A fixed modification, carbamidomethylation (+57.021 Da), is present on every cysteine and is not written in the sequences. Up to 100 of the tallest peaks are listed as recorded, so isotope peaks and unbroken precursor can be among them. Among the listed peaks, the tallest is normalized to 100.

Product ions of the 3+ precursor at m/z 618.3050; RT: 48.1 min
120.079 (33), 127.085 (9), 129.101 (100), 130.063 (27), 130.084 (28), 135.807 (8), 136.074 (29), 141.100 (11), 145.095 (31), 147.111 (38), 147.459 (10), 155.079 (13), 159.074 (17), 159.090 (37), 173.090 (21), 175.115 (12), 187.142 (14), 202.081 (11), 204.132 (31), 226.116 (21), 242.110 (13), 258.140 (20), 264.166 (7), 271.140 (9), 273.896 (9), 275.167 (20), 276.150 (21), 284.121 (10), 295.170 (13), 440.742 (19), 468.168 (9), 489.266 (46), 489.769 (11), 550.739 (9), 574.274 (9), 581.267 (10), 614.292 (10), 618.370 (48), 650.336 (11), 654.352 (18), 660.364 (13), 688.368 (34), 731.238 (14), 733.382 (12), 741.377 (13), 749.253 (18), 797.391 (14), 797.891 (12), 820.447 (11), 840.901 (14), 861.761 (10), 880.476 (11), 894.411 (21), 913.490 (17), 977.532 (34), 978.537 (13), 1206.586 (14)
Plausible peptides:
  ATSAGMKEQEAVNFLEK	highly likely, 90%
Molecular formula: C79H129N21O28S; Backbone bonds with an ion: 7 of 16; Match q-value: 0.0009; Observed mass: 1851.893 Da
Peaks accounted for: 120.079 (immonium F), 129.101 (y1-H2O), 130.084 (y1-NH3), 145.095 (a2), 147.111 (y1), 155.079 (b2-H2O), 173.090 (b2), 242.110 (b3-H2O), 258.140 (y2-H2O), 276.150 (y2), 650.336 (y5), 797.391 (y14(2+)), 797.891 (y14(2+) 13C), 820.447 (y7), 840.901 (y15(2+)), 1206.586 (y10)

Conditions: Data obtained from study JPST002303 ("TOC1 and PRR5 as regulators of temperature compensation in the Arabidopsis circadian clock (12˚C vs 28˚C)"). The sample analysed here came from Arabidopsis thaliana. Proteins were digested with trypsin. Instrument: Orbitrap Exploris 480 (fragmentation by HCD).